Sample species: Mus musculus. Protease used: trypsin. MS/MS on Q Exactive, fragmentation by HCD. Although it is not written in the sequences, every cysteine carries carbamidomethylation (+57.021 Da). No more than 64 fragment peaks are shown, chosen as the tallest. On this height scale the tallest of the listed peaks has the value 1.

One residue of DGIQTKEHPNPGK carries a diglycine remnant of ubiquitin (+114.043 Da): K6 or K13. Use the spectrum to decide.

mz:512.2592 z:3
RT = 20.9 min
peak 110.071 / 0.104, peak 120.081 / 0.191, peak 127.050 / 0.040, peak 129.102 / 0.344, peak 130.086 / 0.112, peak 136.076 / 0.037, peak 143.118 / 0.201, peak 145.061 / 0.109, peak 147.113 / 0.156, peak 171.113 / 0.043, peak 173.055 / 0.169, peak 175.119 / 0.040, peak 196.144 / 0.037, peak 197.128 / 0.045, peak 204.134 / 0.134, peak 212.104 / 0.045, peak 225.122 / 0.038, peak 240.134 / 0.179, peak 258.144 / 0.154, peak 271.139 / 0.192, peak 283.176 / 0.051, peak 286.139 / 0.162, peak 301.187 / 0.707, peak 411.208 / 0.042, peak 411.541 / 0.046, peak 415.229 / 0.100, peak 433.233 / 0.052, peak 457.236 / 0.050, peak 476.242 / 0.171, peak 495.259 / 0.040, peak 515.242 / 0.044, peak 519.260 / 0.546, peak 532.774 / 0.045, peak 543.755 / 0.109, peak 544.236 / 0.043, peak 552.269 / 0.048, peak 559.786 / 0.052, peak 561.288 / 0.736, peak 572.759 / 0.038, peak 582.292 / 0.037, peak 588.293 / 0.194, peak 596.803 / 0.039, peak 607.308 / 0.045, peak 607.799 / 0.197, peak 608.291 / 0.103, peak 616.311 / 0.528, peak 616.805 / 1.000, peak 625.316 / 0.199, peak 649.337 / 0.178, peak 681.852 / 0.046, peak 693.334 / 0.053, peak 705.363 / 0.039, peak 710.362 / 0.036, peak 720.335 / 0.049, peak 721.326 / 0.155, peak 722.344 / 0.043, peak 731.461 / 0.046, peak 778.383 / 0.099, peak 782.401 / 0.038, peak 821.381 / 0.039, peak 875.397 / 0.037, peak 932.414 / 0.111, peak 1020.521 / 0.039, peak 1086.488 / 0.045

There is a fit between y1 at 147.113, y3 at 301.187 and y6 at 649.337 and K6, and none between y1 at 147.113, y3 at 301.187 and y6 at 649.337 and K13. The modification lies on K6, hence DGIQTK(gg)EHPNPGK.

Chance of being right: 99%
Explained peaks: immonium H 110.071, y1-H2O 129.102, y1-NH3 130.086, int. GI-CO 143.118, a2 145.061, y1 147.113, int. GI 171.113, b2 173.055, y2 204.134, int. PN 212.104, a3 258.144, y3-H2O 283.176, b3 286.139, y3 301.187, y4 415.229, y5-NH3 495.259, b5 515.242, y9++ 561.288, y10-H2O++ 616.311, y10-NH3++ 616.805, y10++ 625.316, y6 649.337, y11++ 681.852, y12++ 710.362, y7 778.383, y8 1020.521